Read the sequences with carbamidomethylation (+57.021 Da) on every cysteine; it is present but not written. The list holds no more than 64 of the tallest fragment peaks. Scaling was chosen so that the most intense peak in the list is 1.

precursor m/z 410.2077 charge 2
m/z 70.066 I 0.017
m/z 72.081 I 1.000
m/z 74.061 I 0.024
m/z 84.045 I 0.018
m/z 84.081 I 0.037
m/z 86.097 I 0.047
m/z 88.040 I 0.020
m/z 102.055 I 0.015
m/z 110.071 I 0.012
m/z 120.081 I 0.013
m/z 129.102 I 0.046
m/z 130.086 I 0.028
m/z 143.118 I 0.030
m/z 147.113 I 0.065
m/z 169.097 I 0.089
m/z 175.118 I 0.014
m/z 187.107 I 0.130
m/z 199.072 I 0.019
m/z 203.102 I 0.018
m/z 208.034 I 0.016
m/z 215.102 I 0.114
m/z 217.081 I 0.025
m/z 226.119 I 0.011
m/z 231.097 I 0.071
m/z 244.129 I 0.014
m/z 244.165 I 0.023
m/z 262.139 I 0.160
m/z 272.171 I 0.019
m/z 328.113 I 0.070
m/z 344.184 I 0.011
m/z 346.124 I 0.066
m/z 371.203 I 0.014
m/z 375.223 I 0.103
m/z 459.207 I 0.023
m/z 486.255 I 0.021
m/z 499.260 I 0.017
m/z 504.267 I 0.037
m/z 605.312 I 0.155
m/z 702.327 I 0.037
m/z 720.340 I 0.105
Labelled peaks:
147.11	y1
262.14	y2
375.22	y3
504.27	y4
605.31	y5
720.34	y6
215.10	b2
129.10	y1-H2O
130.09	y1-NH3
244.13	y2-H2O
486.26	y4-H2O
702.33	y6-H2O
187.11	a2
199.07	int(DT-H2O)
203.10	int(TE-CO)
217.08	int(DT)
231.10	int(TE)
328.11	int(DTE-H2O)
346.12	int(DTE)
459.21	int(DTEI)
72.08	Imm-V
74.06	Imm-T
84.05	Imm-E-H2O
84.08	Imm-K-NH3
86.10	Imm-L/I
88.04	Imm-D
102.06	Imm-E
Shortlist: {"VDTEIDK": 0.99}
PTMs: none | Molecular formula: C34H58N8O15 | Monoisotopic mass: 818.4022 Da | Explained intensity: 90% | Cleavages seen: 6 of 6 | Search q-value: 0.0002 | Protein: Transaldolase (tal, A0A9R0NVB3) | Residues: 208-214 | Precursor neutral mass: 818.401 Da

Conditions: Sampled organism(s): Amycolatopsis mediterranei S699. Conditions of this sample: material: cells. Protease for the digest: trypsin. Acquisition was done on Q Exactive.